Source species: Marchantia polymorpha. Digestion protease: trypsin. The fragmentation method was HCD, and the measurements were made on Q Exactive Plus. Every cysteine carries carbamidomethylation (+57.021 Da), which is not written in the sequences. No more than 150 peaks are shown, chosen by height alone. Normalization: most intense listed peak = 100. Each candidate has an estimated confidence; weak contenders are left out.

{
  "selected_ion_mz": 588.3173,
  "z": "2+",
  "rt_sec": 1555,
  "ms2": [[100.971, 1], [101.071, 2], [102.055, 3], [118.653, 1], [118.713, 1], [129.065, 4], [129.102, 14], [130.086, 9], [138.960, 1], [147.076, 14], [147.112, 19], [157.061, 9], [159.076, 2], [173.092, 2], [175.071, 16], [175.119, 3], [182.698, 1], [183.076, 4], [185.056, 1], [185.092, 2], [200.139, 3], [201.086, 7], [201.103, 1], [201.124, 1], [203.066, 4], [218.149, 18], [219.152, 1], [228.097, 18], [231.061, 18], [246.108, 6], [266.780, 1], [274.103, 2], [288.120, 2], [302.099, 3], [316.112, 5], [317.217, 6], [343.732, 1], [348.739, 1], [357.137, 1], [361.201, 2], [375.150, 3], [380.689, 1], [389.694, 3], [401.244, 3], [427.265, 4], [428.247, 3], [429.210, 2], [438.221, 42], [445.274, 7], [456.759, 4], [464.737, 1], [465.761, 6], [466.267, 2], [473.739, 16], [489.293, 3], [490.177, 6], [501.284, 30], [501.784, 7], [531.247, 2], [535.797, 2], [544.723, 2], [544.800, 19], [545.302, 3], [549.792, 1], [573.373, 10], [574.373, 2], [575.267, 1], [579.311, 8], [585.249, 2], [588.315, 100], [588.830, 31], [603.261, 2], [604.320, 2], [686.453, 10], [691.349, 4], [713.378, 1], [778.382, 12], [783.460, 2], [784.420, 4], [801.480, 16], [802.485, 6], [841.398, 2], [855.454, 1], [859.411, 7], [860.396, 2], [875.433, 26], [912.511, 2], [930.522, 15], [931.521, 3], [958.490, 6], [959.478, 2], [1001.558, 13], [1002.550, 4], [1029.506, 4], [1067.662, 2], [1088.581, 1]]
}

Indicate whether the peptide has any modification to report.
Negative.

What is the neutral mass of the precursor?
Applying (m/z − 1.00728) × 2 yields 1174.620 Da.

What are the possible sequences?
SSAEDLKQVAK, 99%

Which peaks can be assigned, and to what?
mz,ion
147.112,y1+
218.149,y2+
317.217,y3+
445.274,y4+
573.373,y5+
686.453,y6+
343.732,y6++
801.480,y7+
401.244,y7++
930.522,y8+
465.761,y8++
1001.558,y9+
501.284,y9++
1088.581,y10+
544.800,y10++
175.071,b2+
246.108,b3+
375.150,b4+
490.177,b5+
603.261,b6+
859.411,b8+
958.490,b9+
1029.506,b10+
129.102,y1-H2O+
130.086,y1-NH3+
200.139,y2-H2O+
201.124,y2-NH3+
427.265,y4-H2O+
428.247,y4-NH3+
783.460,y7-H2O+
912.511,y8-H2O+
456.759,y8-H2O++
535.797,y10-H2O++
157.061,b2-H2O+
228.097,b3-H2O+
357.137,b4-H2O+
585.249,b6-H2O+
841.398,b8-H2O+
147.076,a2+
575.267,a6+
579.311,precursor-H2O++
588.315,precursor++
159.076,internal SA
173.092,internal AE-CO
183.076,internal AE-H2O
201.086,internal AE
288.120,internal SAE
316.112,internal AED
101.071,Imm-Q
102.055,Imm-E
219.152,y2+ 13C
466.267,y8++ 13C
501.784,y9++ 13C
545.302,y10++ 13C
574.373,y5+ 13C
802.485,y7+ 13C
931.521,y8+ 13C
Likely interfering peptide: DDAPSSDKWR, charge 2, m/z 588.77; its peaks: y1+ 175.119, b2+ 231.061, b3+ 302.099, y3+ 489.293, y4+ 604.320, y5+ 691.349, y6+ 778.382, y7+ 875.433